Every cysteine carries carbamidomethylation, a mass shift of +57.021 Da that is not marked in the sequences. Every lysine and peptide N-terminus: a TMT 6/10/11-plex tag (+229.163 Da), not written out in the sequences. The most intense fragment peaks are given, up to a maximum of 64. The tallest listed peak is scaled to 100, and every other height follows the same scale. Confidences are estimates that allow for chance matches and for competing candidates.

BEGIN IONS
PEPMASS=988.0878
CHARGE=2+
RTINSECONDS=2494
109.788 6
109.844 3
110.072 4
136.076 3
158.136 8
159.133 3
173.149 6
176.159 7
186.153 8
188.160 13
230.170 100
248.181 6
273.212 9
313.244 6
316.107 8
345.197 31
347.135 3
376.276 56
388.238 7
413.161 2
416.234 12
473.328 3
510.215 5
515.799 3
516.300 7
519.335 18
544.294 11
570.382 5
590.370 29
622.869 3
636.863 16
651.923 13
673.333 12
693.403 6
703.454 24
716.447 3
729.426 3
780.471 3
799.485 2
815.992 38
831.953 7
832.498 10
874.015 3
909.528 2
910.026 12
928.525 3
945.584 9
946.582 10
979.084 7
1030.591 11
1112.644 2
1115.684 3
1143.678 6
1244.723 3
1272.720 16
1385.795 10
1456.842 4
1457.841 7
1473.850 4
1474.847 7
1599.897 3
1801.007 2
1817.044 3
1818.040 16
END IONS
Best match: DAQEKLELAE[Methyl]K (prob. 90%)
Calculated mass: 1974.1606 Da; Mass error: +0.2 ppm; Intensity explained: 72%; Bonds covered: 10 of 10; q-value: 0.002; Measured neutral mass: 1974.161 Da; Residues the ladder does not order: none
Fragment annotation: y1 = 376.28 | y2 = 519.34 | y3 = 590.37 | y4 = 703.45 | y5 = 832.50 | y6 = 945.58 | y7++ = 651.92 | y8++ = 716.45 | y9++ = 780.47 | y10++ = 815.99 | b1 = 345.20 | b2 = 416.23 | b3 = 544.29 | b4 = 673.33 | b5 = 1030.59 | b5++ = 515.80 | b6 = 1143.68 | b7 = 1272.72 | b7++ = 636.86 | b8 = 1385.80 | b8++ = 693.40 | b9 = 1456.84 | b10 = 1599.90 | a2 = 388.24 | a3 = 516.30 | a6 = 1115.68 | a7 = 1244.72 | precursor-H2O++ = 979.08 | tag ion = 230.17 | y6 13C = 946.58

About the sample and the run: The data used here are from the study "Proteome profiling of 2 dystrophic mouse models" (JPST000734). The sample comes from Mus musculus. Muscle cryosections lysed in SDS, filter-aided digestion with trypsin, TMT10plex labelling, IPG-IEF pH 3.7-4.9 peptide fractionation; nanoLC C18 with DMSO/formic acid gradient, Q Exactive data-dependent top-5 HCD. Recorded for this sample: strain: C57BL/6 background; material: tibialis anterior muscle; health: mixed: healthy and Duchenne muscular dystrophy models; multiplexed genotypes: wild type, mdx, mdx52 (3 mice each); fraction: IEF fraction 59. Digestion of the proteins employed trypsin. Instrument and fragmentation method: Q Exactive, HCD.